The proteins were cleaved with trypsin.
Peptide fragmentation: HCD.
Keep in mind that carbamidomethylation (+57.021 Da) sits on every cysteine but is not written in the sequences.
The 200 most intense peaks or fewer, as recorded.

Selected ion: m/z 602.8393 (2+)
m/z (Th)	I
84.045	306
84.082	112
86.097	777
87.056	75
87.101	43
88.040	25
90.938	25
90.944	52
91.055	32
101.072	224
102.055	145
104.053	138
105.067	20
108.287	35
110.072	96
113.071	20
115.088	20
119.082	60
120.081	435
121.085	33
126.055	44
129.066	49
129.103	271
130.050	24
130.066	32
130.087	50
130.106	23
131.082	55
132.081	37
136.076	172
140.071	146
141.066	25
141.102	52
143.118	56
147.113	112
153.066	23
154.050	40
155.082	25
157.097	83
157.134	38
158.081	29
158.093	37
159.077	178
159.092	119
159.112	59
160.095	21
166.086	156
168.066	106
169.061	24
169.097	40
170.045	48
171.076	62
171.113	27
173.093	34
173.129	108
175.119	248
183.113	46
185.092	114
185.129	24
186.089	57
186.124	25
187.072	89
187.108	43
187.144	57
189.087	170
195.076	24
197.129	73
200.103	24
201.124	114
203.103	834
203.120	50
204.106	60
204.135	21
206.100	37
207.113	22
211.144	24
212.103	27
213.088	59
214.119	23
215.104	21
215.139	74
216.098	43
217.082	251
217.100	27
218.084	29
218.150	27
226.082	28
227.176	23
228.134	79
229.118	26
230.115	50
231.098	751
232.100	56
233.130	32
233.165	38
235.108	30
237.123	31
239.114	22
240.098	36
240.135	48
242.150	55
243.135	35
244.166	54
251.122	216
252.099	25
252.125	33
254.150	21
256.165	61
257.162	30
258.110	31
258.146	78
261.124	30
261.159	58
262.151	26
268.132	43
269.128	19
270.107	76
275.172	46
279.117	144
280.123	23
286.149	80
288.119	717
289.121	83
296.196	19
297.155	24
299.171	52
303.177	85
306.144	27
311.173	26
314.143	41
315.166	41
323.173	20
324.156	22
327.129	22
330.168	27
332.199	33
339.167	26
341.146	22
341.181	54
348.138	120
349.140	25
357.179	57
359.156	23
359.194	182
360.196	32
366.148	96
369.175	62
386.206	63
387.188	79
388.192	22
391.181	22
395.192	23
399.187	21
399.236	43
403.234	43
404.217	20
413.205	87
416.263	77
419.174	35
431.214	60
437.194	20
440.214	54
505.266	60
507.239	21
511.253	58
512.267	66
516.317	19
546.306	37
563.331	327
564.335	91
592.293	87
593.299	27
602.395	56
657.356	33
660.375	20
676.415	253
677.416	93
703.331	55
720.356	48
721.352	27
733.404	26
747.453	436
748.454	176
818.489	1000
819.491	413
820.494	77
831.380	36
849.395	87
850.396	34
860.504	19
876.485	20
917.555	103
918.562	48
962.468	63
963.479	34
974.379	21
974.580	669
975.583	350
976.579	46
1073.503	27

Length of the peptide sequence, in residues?
Peptide length = 11 residues.

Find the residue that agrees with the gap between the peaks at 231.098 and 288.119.
Delta = 57.021; match: glycine (G) (residue mass 57.021).

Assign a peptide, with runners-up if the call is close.
#1 TEGVAAIFIQR - almost certain

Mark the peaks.
175.12 (y1), 303.18 (y2), 416.26 (y3), 563.33 (y4), 676.42 (y5), 747.45 (y6), 818.49 (y7), 917.56 (y8), 974.58 (y9), 231.10 (b2), 288.12 (b3), 387.19 (b4), 158.09 (y1-NH3), 286.15 (y2-NH3), 399.24 (y3-NH3), 546.31 (y4-NH3), 213.09 (b2-H2O), 270.11 (b3-H2O), 369.18 (b4-H2O), 440.21 (b5-H2O), 511.25 (b6-H2O), 203.10 (a2), 359.19 (a4), 129.10 (internal GV-CO), 143.12 (internal VA-CO), 157.10 (internal GV), 157.13 (internal AI-CO), 159.08 (internal EG-CO), 169.06 (internal EG-H2O), 171.11 (internal VA), 185.13 (internal AI), 187.07 (internal EG), 228.13 (internal GVA), 233.17 (internal IF-CO), 242.15 (internal IQ), 256.17 (internal AAI), 261.16 (internal IF), 299.17 (internal GVAA), 332.20 (internal AIF), 357.18 (internal EGVA), 403.23 (internal AAIF), 84.05 (Imm-E-H2O), 86.10 (Imm-L/I), 101.07 (Imm-Q), 102.06 (Imm-E), 120.08 (Imm-F), 87.10 (Imm-L/I+i), 121.09 (Imm-F+i), 204.11 (a2+i), 232.10 (b2+i), 289.12 (b3+i), 360.20 (a4+i), 388.19 (b4+i), 564.34 (y4+i), 677.42 (y5+i), 748.45 (y6+i), 819.49 (y7+i), 820.49 (y7+2i), 918.56 (y8+i), 975.58 (y9+i), 976.58 (y9+2i)
Another precursor seems to contribute: SEITVNAQLEQSTEQK, 3+, precursor 602.30. Ions: 147.11 (y1), 217.08 (b2), 275.17 (y2), 330.17 (b3), 404.22 (y3), 431.21 (b4), 505.27 (y4), 592.29 (y5), 720.36 (y6), 849.40 (y7)